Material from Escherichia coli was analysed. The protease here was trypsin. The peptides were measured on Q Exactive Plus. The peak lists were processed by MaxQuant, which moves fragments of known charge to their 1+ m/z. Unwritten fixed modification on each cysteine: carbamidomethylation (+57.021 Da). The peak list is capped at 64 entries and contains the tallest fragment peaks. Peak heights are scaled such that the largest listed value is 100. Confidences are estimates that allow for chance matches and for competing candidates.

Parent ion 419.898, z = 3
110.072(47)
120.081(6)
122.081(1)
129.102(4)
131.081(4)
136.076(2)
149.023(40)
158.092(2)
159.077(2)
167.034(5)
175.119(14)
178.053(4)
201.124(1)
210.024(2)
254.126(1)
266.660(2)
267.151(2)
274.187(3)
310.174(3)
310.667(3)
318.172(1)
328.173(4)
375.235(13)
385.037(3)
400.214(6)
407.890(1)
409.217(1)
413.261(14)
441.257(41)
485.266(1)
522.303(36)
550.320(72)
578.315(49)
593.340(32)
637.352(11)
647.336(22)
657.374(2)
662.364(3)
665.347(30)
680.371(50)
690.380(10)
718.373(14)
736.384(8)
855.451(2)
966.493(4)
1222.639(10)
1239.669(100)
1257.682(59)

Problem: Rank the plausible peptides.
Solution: NRGLHSAFTVR
Chance of being right: 99%

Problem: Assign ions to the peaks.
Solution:
175.119: y1
274.187: y2
375.235: y3
522.303: y4
593.340: y5
680.371: y6
409.217: y7++
328.173: b3
441.257: b4
578.315: b5
665.347: b6
736.384: b7
158.092: y1-NH3
662.364: y6-H2O
400.214: y7-H2O++
485.266: y9-H2O++
254.126: b2-NH3
647.336: b6-H2O
718.373: b7-H2O
966.493: b9-H2O
413.261: a4
550.320: a5
637.352: a6
1257.682: precursor
131.081: internal-SA-CO
159.077: internal-SA
201.124: internal-TV
110.072: immonium H
120.081: immonium F

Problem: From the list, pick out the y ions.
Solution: y1, y2, y3, y4, y5, y6 and y7.

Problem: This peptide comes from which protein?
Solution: Large ribosomal subunit protein bL19 (rplS, P0A7K8), residues 52 to 62.